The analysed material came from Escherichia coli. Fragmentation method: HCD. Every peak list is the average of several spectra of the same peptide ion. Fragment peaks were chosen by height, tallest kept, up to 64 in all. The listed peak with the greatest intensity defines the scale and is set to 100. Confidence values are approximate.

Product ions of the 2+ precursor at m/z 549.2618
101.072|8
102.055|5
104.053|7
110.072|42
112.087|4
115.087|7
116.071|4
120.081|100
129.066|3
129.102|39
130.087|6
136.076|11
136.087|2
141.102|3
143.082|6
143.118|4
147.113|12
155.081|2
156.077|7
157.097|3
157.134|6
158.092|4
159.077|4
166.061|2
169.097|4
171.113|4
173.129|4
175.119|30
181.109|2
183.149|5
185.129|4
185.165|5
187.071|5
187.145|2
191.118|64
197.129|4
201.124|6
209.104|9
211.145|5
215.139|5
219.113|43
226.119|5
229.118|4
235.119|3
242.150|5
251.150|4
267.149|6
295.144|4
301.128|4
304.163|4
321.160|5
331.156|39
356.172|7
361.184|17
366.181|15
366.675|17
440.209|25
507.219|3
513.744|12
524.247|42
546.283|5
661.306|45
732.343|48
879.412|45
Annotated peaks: E immonium (102.06) | H immonium (110.07) | R-NH3 immonium (112.09) | F immonium (120.08) | Y immonium (136.08) | y(1)-NH3 (158.09) | int. GE-CO (159.08) | y(1) (175.12) | int. AH-CO (181.11) | int. GE (187.07) | a(2) (191.12) | int. AH (209.10) | b(2) (219.11) | int. FF-CO (267.15) | int. FF (295.14) | int. HY (301.13) | y(2) (304.16) | y(5) 2+ (331.16) | int. FAH (356.17) | y(3) (361.18) | b(3) (366.18) | y(6) 2+ (366.68) | y(7) 2+ (440.21) | y(4)-NH3 (507.22) | y(8) 2+ (513.74) | y(4) (524.25) | y(5) (661.31) | y(6) (732.34) | y(7) (879.41)
Best hit: AFFAHYGER
Posterior probability: 99%
Modified residues: none | Theoretical neutral mass: 1096.5090 Da | Backbone bonds with an ion: 8 of 8 | Source protein: Lipoate-protein ligase A (lplA, P32099) | Position in protein: 207-215 | Protein's organism: Escherichia coli | Order taken from the database: none